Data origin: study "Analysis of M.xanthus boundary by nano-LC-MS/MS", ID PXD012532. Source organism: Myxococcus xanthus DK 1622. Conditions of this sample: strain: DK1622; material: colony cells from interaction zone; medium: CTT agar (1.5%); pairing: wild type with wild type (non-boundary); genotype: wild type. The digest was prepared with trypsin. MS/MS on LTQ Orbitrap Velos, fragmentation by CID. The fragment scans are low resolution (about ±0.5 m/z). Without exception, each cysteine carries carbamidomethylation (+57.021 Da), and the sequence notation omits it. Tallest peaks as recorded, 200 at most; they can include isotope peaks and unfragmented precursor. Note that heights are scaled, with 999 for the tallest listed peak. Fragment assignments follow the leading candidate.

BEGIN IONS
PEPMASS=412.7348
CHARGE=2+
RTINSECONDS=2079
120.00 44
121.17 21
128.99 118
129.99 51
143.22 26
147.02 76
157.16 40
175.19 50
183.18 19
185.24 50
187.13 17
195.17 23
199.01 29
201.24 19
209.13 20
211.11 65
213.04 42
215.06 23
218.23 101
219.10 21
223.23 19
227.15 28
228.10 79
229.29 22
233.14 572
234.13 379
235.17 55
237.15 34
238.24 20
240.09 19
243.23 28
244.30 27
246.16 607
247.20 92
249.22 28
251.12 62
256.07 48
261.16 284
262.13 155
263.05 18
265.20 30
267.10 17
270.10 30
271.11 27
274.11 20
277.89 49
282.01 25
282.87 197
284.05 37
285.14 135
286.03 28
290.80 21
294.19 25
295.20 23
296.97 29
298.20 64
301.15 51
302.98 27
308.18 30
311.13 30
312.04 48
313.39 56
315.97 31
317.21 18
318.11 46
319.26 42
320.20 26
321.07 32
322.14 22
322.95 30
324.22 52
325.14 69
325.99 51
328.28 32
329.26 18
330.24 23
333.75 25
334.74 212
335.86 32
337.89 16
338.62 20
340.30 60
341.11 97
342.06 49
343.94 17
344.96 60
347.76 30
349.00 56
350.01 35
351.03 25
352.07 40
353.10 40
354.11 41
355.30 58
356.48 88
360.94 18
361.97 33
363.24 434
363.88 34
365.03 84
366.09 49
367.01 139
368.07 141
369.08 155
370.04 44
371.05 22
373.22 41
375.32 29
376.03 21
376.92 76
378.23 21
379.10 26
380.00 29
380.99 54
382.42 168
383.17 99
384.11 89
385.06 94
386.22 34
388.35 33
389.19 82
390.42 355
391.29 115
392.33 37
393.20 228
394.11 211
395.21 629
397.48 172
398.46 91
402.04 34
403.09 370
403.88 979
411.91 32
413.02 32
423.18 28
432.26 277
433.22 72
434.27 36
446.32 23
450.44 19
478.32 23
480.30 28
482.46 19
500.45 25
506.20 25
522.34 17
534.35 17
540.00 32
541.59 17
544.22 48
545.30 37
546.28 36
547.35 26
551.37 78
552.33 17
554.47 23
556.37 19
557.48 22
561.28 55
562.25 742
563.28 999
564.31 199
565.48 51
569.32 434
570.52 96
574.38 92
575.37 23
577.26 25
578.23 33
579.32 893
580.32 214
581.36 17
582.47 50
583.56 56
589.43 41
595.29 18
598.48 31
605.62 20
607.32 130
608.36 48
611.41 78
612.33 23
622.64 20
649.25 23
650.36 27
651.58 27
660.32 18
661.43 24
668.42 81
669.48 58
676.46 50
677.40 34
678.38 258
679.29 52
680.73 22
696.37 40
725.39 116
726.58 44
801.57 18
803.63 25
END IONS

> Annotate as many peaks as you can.
246.16 y2 +VK
432.26 y4 +GE
569.32 y5 +H
285.14 y5^2
668.42 y6 +V
334.74 y6^2
725.39 y7 +G
363.24 y7^2
157.16 b2 +VG
393.20 b4 +VH
579.32 b6 +GE
678.38 b7 +V
561.28 b6-18
403.88 p-18^2
433.22 y4 13C
570.52 y5 13C
580.32 b6 13C
679.29 b7 13C
726.58 y7 13C

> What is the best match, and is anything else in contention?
{"VGVHGEVK": "98%"}

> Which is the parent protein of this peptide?
Serine/threonine protein kinase (MXAN_7371, Q1CVU5), residues 174 to 181.